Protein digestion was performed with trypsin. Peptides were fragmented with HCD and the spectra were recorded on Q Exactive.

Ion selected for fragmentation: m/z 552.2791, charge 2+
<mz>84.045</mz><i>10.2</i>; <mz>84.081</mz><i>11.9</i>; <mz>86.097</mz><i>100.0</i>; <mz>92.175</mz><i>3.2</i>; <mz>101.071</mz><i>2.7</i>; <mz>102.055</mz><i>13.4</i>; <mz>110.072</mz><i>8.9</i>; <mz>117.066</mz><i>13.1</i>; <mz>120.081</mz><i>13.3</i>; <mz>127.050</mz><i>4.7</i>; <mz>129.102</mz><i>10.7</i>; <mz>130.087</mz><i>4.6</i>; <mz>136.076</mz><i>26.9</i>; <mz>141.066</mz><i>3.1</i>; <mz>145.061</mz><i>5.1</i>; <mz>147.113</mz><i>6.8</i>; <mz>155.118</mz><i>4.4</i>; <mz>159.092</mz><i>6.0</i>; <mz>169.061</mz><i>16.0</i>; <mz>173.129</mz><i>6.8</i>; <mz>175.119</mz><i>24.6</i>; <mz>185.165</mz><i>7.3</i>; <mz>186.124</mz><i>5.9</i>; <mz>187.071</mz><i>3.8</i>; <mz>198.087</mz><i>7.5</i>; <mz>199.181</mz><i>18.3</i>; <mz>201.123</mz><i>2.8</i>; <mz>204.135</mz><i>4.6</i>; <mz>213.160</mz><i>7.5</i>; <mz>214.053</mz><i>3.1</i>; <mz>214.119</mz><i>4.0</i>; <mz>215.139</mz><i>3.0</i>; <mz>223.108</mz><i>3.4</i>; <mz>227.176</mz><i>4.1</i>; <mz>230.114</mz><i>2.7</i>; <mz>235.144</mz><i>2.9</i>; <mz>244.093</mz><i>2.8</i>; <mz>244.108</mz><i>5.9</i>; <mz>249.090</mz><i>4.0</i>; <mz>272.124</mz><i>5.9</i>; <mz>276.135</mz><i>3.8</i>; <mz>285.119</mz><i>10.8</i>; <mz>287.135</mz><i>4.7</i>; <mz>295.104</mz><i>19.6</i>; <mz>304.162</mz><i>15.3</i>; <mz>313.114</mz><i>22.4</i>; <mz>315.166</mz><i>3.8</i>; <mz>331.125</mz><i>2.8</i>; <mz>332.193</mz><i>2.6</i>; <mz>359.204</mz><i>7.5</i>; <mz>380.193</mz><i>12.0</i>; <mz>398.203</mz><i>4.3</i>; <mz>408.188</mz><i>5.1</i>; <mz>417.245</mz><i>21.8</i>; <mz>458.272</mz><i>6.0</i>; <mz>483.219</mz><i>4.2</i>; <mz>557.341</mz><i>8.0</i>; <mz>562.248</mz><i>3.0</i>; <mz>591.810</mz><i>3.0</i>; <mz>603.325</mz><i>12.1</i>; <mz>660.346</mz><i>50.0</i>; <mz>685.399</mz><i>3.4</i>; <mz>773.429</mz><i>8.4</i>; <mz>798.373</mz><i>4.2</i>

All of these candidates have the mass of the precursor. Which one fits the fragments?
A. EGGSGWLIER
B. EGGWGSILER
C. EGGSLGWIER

Answer: C

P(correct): 99%
Peak annotations:
mz,ion
84.045,imm E-H2O
86.097,imm L/I
102.055,a1
117.066,internal GS-CO
127.050,internal GS-H2O
145.061,internal GS
159.092,imm W
169.061,b2-H2O
173.129,internal SL-CO
175.119,y1
187.071,b2
201.123,internal SL
244.093,b3
244.108,internal GW
287.135,y2-NH3
304.162,y2
313.114,b4-H2O
315.166,internal GGSL
331.125,b4
417.245,y3
483.219,b6-H2O
603.325,y4
660.346,y5
773.429,y6